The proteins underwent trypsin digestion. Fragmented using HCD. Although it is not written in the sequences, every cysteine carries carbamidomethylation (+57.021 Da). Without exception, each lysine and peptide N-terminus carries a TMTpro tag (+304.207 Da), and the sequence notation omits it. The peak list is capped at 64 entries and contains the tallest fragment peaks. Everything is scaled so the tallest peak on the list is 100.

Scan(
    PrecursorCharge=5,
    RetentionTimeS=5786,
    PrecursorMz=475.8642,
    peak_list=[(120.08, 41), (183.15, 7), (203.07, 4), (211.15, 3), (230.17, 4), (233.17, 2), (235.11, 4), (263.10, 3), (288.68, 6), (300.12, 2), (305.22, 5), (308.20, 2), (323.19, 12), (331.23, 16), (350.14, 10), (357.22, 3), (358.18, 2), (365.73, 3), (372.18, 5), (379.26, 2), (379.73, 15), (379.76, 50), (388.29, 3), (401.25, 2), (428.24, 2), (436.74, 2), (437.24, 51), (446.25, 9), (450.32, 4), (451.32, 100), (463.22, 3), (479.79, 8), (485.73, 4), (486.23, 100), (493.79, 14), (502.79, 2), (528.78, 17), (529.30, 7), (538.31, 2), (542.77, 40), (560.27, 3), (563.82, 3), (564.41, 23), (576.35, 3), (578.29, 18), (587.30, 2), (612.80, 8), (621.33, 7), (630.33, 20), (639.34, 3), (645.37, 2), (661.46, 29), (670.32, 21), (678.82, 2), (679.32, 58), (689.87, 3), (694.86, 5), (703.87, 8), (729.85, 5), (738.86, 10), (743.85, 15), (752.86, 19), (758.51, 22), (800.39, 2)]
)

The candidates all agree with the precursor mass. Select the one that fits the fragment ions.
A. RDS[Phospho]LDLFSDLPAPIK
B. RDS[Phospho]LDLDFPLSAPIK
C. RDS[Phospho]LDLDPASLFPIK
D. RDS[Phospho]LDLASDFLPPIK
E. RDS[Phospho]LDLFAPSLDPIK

RDS[Phospho]LDLASDFLPPIK, candidate D. Counting the matched b and y ions gives 9 for A, 9 for B, 9 for C, 14 for D and 11 for E.

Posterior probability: 0.99
Assigned peaks: 120.08 immonium F; 183.15 internal LP-CO; 203.07 internal SD; 211.15 internal LP; 235.11 internal DF-CO; 263.10 internal DF; 288.68 b2++; 305.22 intact tag; 308.20 internal LPP; 323.19 b3-H3PO4++; 331.23 y3++; 350.14 internal SDF; 372.18 b3++; 379.73 b4-H3PO4++; 379.76 y4++; 437.24 b5-H3PO4++; 451.32 y1; 463.22 internal SDFL; 486.23 b5++; 493.79 b6-H3PO4++; 529.30 b7-H3PO4++; 542.77 b6++; 564.41 y2; 576.35 b2; 578.29 b7++; 612.80 b8-H2O++; 630.33 b9-H3PO4++; 645.37 b3-H3PO4; 661.46 y3; 670.32 b9-H2O++; 679.32 b9++; 703.87 b10-H3PO4++; 743.85 b10-H2O++; 752.86 b10++; 758.51 y4; 800.39 b11-H2O++